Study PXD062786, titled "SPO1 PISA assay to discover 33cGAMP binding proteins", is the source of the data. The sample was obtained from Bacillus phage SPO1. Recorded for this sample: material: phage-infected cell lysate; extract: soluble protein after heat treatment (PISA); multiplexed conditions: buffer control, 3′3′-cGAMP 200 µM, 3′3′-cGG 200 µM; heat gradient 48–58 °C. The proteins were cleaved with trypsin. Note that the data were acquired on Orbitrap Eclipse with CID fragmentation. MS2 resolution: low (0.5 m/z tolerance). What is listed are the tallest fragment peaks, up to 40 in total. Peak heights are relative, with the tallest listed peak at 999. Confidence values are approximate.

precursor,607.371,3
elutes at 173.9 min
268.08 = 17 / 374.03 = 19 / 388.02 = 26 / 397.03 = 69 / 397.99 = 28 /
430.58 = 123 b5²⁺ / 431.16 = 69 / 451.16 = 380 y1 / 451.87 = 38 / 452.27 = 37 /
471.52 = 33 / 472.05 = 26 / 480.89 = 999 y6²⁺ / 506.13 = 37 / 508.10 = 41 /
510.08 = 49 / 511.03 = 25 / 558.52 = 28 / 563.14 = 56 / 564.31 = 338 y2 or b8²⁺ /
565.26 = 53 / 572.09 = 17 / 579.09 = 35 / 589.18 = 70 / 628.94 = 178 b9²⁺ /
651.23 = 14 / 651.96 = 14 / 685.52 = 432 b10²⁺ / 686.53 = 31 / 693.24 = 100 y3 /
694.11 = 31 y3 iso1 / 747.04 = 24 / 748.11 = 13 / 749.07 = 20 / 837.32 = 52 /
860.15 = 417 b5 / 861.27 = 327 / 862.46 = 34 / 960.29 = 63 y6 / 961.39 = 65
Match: [TMTpro]-AEELIPGIELK[TMTpro]
Reliability: 0.99
PTMs: a TMTpro tag on the N-terminus and a TMTpro tag on K11
Formula: C71[13C]14H144N14[15N]4O24
Theoretical neutral mass: 1819.0952 Da
Share of listed intensity explained: 69%
Residues whose order the peaks leave open: A1-I5, P6-I8